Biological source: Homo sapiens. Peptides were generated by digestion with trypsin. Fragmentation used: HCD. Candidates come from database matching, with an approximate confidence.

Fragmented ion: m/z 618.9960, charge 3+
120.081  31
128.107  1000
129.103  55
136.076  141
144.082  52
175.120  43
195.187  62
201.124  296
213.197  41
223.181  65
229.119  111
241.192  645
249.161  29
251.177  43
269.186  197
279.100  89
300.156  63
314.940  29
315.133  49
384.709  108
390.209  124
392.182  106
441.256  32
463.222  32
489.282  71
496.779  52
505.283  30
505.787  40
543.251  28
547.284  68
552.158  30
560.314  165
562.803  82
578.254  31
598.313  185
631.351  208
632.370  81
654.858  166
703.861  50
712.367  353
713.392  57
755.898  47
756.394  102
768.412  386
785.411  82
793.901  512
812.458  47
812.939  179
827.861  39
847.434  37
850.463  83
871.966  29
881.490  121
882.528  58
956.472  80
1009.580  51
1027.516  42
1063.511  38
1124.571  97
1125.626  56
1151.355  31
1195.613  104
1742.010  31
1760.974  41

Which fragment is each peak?
175.120: y(1)
390.209: y(4)
489.282: y(5)
560.314: y(6)
631.351: y(7)
768.412: y(8)
384.709: y(8) 2+
881.490: y(9)
441.256: y(9) 2+
505.283: y(10) 2+
1124.571: y(11)
562.803: y(11) 2+
1195.613: y(12)
598.313: y(12) 2+
654.858: y(13) 2+
712.367: y(14) 2+
793.901: y(15) 2+
269.186: b(2)
547.284: b(4)
703.861: y(14)-NH3 2+
251.177: b(2)-H2O
713.392: b(6)-H2O
956.472: b(8)-H2O
128.107: a(1)
241.192: a(2)
201.124: internal DL-CO
229.119: internal DL
279.100: internal YD
300.156: internal DLA
315.133: internal ADQ
392.182: internal LYD
463.222: internal YDLA
136.076: immonium Y

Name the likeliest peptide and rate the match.
(ac)-LLYDLADQLHAAVGASR
Assignment confidence: 0.99